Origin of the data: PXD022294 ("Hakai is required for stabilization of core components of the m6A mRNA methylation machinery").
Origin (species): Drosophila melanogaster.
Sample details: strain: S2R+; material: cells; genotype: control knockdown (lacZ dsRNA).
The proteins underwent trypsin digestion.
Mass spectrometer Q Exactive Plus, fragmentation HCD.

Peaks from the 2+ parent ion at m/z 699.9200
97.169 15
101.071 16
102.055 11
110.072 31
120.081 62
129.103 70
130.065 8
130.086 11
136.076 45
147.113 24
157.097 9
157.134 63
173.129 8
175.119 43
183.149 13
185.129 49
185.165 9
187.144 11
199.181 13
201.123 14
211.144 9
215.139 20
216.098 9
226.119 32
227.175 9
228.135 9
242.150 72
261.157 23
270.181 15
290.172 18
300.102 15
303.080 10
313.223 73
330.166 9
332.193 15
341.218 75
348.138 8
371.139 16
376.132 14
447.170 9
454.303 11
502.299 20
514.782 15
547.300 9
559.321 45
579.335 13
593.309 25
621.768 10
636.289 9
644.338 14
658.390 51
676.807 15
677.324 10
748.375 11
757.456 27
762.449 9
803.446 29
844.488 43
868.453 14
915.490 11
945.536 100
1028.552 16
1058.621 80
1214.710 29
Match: AIGVITSVVGGLAGGK
Assignment confidence: 0.99
Alternative assignments: none
Modifications: none; Chemical formula: C62H111N17O19; Error: +0.9 ppm; Bonds covered: 12 of 15; From protein: Chloride channel protein (ClC-b, Q7JZ25); Protein positions: 257-272; Measured neutral mass: 1397.825 Da
Marked peaks:
129.10: y1-H2O
130.09: y1-NH3
147.11: y1
157.10: internal-GV
157.13: a2
185.13: b2
187.14: internal-IT-CO
215.14: internal-IT
228.14: internal-GGL
242.15: b3
261.16: y3
270.18: internal-IGV
313.22: a4
332.19: y4
341.22: b4
454.30: b5
502.30: y6
559.32: y7
658.39: y8
757.46: y9
844.49: y10
945.54: y11
1058.62: y12
1214.71: y14